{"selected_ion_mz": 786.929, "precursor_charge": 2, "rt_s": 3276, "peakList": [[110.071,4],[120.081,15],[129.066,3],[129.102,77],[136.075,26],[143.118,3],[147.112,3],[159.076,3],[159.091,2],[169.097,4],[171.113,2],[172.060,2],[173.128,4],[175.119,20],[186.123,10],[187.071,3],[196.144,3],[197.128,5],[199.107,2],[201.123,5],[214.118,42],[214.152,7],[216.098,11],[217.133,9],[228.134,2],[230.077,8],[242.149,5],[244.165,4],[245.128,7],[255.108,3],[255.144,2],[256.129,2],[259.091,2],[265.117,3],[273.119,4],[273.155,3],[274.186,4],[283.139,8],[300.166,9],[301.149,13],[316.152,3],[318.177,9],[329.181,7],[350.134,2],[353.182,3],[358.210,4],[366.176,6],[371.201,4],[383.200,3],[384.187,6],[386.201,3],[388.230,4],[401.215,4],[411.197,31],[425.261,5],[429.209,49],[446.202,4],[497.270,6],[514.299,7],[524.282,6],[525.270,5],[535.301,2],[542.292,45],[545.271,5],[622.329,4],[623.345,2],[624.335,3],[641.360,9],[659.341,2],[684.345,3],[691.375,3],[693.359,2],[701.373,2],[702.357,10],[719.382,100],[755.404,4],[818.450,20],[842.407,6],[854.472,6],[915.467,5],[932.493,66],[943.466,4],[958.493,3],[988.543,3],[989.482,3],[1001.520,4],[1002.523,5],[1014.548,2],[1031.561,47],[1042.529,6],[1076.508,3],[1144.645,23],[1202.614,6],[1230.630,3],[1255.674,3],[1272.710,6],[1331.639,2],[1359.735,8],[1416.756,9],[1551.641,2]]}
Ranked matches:
#1 [+57.0215]-VGSQLVNVPSFNVR 0.85
#2 another sequence or form 0.15
Modified residues: carbamidomethylation on the N-terminus | Formula: C69H113N21O21 | Theoretical neutral mass: 1571.8420 Da | Matched intensity: 76% | Taxon: Phaeodactylum tricornutum | Neutral mass: 1571.843 Da
Fragment ions: y6 (719.382) | a1 (129.102) | y8 (932.493) | b4 (429.209) | y9 (1031.561) | b5 (542.292) | b2 (214.118) | b4-H2O (411.197) | y10 (1144.645) | y7 (818.450) | y1 (175.119) | imm F (120.081) | b3 (301.149) | int SQ (216.098) | a2 (186.123) | y6-NH3 (702.357) | y13 (1416.756) | b6 (641.360) | b3-H2O (283.139) | y12 (1359.735) | a5 (514.299) | int SQL (329.181) | b8 (854.472) | b5-H2O (524.282) | y11 (1272.710) | y8-NH3 (915.467) | int QL (242.149) | int PSFNV (545.271) | b5-NH3 (525.270) | int VP (197.128) | y5 (622.329) | b7 (755.404) | int PSFN (446.202) | y7-NH3++ (401.215) | int GSQ (273.119) | y3-NH3 (371.201) | y2 (274.186) | y3 (388.230) | b6-NH3 (624.335) | a3 (273.155) | int GSQL (386.201) | y11-NH3 (1255.674) | int GSQ-H2O (255.108) | y4 (535.301) | b6-H2O (623.345) | y6-H2O (701.373)

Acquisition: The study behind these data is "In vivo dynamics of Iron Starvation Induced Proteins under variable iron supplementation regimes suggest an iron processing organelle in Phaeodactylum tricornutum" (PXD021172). Species of origin: Phaeodactylum tricornutum. Conditions of this sample: material: cells. Digestion enzyme: trypsin. What were the spectra measured on? Q Exactive Plus.